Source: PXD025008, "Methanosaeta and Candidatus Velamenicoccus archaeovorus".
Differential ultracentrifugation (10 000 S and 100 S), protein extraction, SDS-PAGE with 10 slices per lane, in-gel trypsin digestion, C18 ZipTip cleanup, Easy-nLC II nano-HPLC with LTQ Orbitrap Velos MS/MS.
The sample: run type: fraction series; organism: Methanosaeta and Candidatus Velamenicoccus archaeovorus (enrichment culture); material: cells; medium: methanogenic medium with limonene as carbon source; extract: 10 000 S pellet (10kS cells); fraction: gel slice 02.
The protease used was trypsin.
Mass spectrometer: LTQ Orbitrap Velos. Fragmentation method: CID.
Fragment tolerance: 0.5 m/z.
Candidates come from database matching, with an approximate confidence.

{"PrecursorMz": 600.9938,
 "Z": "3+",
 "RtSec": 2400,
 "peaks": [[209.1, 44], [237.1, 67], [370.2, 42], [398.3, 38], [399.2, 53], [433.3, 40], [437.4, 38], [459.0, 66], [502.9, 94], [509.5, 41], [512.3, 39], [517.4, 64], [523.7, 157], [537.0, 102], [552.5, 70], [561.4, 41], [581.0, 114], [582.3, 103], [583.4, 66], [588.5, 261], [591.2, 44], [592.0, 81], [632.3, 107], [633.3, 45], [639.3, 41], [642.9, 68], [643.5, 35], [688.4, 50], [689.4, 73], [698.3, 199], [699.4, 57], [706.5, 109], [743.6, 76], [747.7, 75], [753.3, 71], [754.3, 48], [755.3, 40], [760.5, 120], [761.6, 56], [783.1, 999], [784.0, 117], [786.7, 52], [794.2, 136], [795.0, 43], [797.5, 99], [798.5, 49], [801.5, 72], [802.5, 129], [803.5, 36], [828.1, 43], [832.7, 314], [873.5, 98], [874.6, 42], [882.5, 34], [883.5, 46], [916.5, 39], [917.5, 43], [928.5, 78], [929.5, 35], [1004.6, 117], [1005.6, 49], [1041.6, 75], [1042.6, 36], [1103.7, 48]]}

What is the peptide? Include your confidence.
HVAYQVVMIKDQIEK, very strong, 99%

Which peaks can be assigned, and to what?
- a2, 209.1
- b2, 237.1
- y7++, 437.4
- y8++, 502.9
- y4, 517.4
- b5-NH3, 582.3
- y5, 632.3
- y5 isotope, 633.3
- b11++, 642.9
- b6, 698.3
- b6 isotope, 699.4
- y6, 760.5
- y6 isotope, 761.6
- y13++, 783.1
- b7, 797.5
- b7 isotope, 798.5
- b14++, 828.1
- y14++, 832.7
- y7, 873.5
- y7 isotope, 874.6
- b8, 928.5
- b8 isotope, 929.5
- y8, 1004.6
- y8 isotope, 1005.6
- b9, 1041.6
- b9 isotope, 1042.6
- y9, 1103.7